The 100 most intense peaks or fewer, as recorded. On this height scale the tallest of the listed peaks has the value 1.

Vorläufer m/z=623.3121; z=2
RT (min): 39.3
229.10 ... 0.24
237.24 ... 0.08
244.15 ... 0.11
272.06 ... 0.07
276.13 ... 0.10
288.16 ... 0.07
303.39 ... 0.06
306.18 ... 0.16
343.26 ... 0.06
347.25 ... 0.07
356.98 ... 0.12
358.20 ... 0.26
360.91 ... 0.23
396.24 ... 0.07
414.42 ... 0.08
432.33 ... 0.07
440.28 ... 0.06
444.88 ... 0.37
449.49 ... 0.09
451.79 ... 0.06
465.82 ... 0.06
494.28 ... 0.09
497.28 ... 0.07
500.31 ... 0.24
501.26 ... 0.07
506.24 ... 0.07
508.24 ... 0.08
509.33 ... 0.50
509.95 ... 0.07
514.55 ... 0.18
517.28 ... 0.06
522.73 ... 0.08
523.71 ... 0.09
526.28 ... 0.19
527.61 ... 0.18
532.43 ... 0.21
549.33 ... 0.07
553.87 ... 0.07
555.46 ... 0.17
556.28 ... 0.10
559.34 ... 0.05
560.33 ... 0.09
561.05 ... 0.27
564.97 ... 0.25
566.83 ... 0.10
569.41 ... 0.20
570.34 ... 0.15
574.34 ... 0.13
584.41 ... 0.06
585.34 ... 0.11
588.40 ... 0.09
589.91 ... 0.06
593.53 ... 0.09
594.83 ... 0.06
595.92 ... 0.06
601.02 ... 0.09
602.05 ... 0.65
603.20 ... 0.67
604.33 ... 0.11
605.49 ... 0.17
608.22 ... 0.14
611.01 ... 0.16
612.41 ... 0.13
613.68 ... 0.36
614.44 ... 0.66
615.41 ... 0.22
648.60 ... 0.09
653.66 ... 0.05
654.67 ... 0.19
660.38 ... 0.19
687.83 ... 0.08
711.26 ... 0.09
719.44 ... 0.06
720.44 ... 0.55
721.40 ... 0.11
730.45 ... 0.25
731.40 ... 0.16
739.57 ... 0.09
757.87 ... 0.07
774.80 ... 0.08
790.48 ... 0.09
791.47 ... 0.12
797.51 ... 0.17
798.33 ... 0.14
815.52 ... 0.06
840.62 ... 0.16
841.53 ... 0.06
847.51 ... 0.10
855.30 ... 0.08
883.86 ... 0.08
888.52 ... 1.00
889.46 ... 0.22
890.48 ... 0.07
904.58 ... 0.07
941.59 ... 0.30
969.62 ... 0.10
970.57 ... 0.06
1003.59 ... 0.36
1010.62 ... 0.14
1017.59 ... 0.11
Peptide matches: {"IDEPAPEFTAR": "firm, 99%"}
Mods: none
Elemental formula: C55H84N14O19
Calculated mass: 1244.6037 Da
Error: +4.8 ppm
Cleavages seen: 7 of 10
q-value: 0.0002
Precursor neutral mass: 1244.610 Da
Stretches of unproven order: P6-E7, T9-R11
Matched peaks: 888.52 [y8], 614.44 [precursor-H2O²⁺], 720.44 [y6], 509.33 [y9²⁺], 444.88 [y8²⁺], 358.20 [b3], 229.10 [b2], 360.91 [y6²⁺], 889.46 [y8 iso1], 526.28 [b5], 791.47 [y7], 721.40 [y6 iso1], 1017.59 [y9], 566.83 [y10²⁺], 494.28 [y4], 508.24 [b5-H2O], 396.24 [y7²⁺], 347.25 [y3]

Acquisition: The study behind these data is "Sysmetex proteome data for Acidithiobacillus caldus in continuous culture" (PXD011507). Biological source: Acidithiobacillus caldus. Protease: trypsin. Recorded with CID fragmentation (instrument: LTQ Orbitrap Elite). MS2 resolution: low (0.5 m/z tolerance).